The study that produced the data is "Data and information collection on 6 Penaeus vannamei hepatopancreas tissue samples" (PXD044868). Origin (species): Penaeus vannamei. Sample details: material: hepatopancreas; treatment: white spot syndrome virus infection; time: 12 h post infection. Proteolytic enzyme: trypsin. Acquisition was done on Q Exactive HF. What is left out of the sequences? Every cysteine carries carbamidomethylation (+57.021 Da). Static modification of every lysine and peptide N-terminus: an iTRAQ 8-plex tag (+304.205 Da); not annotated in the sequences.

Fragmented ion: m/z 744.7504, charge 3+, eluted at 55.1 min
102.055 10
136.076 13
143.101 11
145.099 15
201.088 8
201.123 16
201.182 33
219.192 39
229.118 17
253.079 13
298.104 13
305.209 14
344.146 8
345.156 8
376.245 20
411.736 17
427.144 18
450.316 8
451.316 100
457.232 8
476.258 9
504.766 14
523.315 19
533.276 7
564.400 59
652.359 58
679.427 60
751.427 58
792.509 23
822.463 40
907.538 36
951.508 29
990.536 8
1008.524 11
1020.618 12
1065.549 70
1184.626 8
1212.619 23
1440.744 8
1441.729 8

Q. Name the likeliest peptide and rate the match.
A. AFEVAEGGFLDIDIK
Confidence: near certain
Close rivals: none found

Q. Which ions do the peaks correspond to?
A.
102.055  immonium E
201.088  AE internal
201.123  EV-CO internal
229.118  EV internal
305.209  intact tag
344.146  DID internal
376.245  b1
451.316  y1
523.315  b2
564.400  y2
652.359  b3
679.427  y3
751.427  b4
792.509  y4
822.463  b5
907.538  y5
951.508  b6
1008.524  b7
1020.618  y6
1065.549  b8
1184.626  a9
1212.619  b9

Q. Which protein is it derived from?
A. GOLD domain-containing protein (C7M84_006378, A0A3R7MFM8), residues 64 to 78.

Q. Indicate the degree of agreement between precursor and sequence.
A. m/z calculated: 744.7506. Resulting error: -0.2 ppm.